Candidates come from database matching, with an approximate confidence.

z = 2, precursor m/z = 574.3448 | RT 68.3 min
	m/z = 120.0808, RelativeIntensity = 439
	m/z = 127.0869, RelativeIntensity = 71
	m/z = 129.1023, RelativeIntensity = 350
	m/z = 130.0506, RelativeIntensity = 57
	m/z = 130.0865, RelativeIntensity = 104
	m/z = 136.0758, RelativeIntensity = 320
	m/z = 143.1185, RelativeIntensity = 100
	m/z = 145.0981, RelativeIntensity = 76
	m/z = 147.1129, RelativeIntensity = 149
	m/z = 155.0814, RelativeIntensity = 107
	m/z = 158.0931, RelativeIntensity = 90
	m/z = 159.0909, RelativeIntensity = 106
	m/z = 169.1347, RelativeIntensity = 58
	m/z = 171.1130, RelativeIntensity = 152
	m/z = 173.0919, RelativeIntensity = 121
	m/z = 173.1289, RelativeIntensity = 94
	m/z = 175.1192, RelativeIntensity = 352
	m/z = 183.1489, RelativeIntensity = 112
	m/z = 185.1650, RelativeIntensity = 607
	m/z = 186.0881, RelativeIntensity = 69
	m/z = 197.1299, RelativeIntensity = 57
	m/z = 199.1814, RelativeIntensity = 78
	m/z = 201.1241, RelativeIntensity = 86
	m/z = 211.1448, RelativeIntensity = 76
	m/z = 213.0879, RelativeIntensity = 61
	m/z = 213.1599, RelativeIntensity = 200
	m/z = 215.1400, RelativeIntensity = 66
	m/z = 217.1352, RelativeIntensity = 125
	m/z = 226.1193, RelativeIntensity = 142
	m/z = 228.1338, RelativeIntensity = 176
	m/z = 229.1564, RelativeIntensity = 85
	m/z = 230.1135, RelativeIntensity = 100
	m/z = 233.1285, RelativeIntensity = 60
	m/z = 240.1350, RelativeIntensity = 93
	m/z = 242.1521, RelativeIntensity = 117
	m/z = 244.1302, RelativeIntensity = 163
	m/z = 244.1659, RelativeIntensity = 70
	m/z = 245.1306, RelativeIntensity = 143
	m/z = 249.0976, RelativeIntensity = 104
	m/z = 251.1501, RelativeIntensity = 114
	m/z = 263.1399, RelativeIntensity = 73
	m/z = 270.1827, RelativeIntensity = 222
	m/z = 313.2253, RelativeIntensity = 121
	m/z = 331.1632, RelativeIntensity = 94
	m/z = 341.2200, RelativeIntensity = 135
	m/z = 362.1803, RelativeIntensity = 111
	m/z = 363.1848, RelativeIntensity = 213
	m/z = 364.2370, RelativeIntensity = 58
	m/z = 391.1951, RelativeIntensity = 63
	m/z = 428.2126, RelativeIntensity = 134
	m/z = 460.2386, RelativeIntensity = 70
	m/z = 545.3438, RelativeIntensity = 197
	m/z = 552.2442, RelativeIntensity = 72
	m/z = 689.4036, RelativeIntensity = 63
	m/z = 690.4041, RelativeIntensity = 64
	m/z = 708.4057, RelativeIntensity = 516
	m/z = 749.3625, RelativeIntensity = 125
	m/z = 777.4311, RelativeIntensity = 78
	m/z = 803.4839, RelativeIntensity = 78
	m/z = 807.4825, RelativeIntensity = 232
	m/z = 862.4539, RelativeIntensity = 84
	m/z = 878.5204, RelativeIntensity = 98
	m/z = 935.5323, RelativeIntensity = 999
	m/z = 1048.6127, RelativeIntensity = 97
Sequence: VLGAVYGLTVR
Confidence: 99%
Calculated mass: 1146.6761 Da | Precursor mass error: -0.9 ppm | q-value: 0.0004 | Precursor neutral mass: 1146.675 Da
Ion assignments: 136.0758 -> immonium Y, 143.1185 -> internal-LG-CO, 158.0931 -> y1-NH3, 171.1130 -> internal-LG, 173.1289 -> internal-TV-CO, 175.1192 -> y1, 185.1650 -> a2, 197.1299 -> internal-LT-H2O, 201.1241 -> internal-TV, 213.1599 -> b2, 215.1400 -> internal-LT, 228.1338 -> internal-GAV, 242.1521 -> internal-LGA, 263.1399 -> internal-VY, 270.1827 -> b3, 313.2253 -> a4, 341.2200 -> b4, 545.3438 -> y5, 690.4041 -> y6-H2O, 708.4057 -> y6, 807.4825 -> y7, 878.5204 -> y8, 935.5323 -> y9, 1048.6127 -> y10

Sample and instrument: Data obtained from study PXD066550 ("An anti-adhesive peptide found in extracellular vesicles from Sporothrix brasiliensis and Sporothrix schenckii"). Biological source: Sporothrix sp. The proteins had been digested by trypsin. Acquired on Orbitrap Exploris 480 with HCD.